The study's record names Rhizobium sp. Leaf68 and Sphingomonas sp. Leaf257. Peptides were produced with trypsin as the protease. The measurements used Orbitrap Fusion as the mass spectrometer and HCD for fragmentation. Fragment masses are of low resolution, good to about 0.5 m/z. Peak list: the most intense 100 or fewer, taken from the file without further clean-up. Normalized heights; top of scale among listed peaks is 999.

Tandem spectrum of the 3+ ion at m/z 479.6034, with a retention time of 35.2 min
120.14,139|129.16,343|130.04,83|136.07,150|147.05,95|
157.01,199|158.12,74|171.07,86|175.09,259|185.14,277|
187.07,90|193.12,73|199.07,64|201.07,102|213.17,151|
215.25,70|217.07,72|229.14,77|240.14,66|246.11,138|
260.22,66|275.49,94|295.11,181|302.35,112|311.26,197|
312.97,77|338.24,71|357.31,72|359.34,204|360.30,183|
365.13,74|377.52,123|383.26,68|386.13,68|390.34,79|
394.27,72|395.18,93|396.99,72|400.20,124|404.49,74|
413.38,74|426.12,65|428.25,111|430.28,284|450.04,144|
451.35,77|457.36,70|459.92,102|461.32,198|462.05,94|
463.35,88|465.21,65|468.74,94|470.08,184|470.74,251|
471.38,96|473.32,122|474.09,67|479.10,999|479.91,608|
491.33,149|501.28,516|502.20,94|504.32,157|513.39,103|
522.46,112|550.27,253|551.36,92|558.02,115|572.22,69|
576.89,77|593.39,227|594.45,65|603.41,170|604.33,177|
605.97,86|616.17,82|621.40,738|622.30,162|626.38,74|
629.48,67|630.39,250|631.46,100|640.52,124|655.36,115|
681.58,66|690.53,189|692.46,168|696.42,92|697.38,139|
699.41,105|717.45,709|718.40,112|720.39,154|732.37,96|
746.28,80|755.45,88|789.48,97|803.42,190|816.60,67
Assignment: RPPAGAAVSEAALAR
Estimated confidence: very strong
Mods: none | Elemental formula: C61H105N21O19 | Monoisotopic mass: 1435.7896 Da | Error: -0.8 ppm | Intensity explained: 33% | Backbone bonds with an ion: 8 of 14 | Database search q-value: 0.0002 | Precursor neutral mass: 1435.788 Da | Order not shown by the fragments: R1-A6, A12-L13
Fragment annotation: 129.16 is a1; 175.09 is y1; 229.14 is y2-NH3; 246.11 is y2; 311.26 is b7^2+; 359.34 is y3 or y7^2+; 430.28 is y4; 468.74 is b10^2+; 501.28 is y5; 502.20 is y5 iso1; 504.32 is b11^2+; 550.27 is b6; 551.36 is b6 iso1; 621.40 is b7; 622.30 is b7 iso1; 630.39 is y6; 631.46 is y6 iso1; 717.45 is y7; 718.40 is y7 iso1; 720.39 is b8